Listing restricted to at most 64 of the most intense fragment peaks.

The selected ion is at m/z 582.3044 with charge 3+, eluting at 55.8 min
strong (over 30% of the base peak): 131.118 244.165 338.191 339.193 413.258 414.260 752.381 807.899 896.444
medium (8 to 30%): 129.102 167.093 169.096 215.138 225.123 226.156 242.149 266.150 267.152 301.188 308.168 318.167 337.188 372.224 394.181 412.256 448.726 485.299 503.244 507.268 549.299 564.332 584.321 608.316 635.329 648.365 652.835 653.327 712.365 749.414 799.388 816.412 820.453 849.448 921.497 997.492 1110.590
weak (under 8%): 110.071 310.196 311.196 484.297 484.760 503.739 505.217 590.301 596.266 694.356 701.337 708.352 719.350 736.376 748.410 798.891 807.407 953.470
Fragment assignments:
ion	m/z
y2 +PK	244.165
y3 +G	301.188
y4 +A	372.224
y7 +EPN	712.365
y8 +S	799.388
y9 +P	896.444
y9^2	448.726
y10 +T	997.492
y11 +L	1110.590
y12^2 +H(cam)	652.835
y14^2 +AQ	752.381
y15^2 +Q	816.412
b2 +LQ	242.149
b5 +AQH(cam)	635.329
b5^2	318.167
b6 +L	748.410
b7 +T	849.448
y1-18	129.102
y2-18	226.156
y7-18	694.356
y13-17^2	708.352
y15-18^2	807.407
y15-17^2	807.899
b2-17	225.123
internal AQH(cam)	394.181
internal AQH(cam)L	507.268
internal PSEPNA	596.266
imm(H)	110.071
Possible sequences:
- LQAQH(cam)LTPSEPNAGPK [90%]
Mods: carbamidomethylation on H5
Theoretical neutral mass: 1743.8904 Da
Share of listed intensity explained: 43%
Bond coverage: 11 of 15
Protein match: Succinate/fumarate mitochondrial transporter (SFC1, P33303)
Residues: 139-154
Observed mass: 1743.891 Da

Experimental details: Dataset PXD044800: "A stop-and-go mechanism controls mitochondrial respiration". The sample was taken from Saccharomyces cerevisiae. Sample conditions: material: mitochondria. The enzyme used for digestion was trypsin. Acquired on Orbitrap Exploris 480.